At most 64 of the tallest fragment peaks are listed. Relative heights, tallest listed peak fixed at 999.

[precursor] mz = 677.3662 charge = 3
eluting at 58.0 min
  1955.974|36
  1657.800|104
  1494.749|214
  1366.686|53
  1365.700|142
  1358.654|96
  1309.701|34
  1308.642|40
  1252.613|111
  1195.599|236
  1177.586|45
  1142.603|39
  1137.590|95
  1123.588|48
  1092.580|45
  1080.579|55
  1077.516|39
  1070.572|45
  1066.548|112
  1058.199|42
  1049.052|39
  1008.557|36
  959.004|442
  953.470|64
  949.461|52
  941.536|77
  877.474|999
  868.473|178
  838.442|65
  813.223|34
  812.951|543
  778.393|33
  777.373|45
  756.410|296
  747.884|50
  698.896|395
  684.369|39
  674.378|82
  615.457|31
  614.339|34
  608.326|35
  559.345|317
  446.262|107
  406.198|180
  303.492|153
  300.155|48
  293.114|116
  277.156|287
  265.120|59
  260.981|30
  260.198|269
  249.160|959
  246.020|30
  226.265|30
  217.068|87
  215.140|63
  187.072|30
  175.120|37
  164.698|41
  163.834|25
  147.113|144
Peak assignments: 877.474 is y16++, 249.160 is a2, 812.951 is y15++, 959.004 is y17++, 698.896 is y13++, 559.345 is y5, 756.410 is y14++, 277.156 is b2, 260.198 is y2, 406.198 is b3, 868.473 is y16-H2O++, 147.113 is y1, 293.114 is int YE, 446.262 is y4, 674.378 is y6, 941.536 is y9, 265.120 is int YE-CO, 300.155 is int LGE, 1070.572 is y10, 187.072 is int EG
Peptide call: LYELDGLREGPIDLGEIK (prob. 99%)
Theoretical neutral mass: 2029.0732 Da | Intensity explained: 68% | Cleavages seen: 12 of 17 | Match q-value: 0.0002 | From protein: Ubiquitin carboxyl-terminal hydrolase (Uch-L5, Q9XZ61) | Residues: 173-190 | Species: Drosophila melanogaster | Residues the ladder does not order: G6-R8, G10-I12, G15-E16

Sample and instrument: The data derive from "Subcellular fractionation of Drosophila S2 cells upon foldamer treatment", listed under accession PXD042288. Taxonomy: Drosophila melanogaster. Conditions of this sample: material: cultured cells; medium: Schneider's Drosophila medium; time: 48 h. Protease used: trypsin. Spectra from Q Exactive HF, fragmentation method HCD.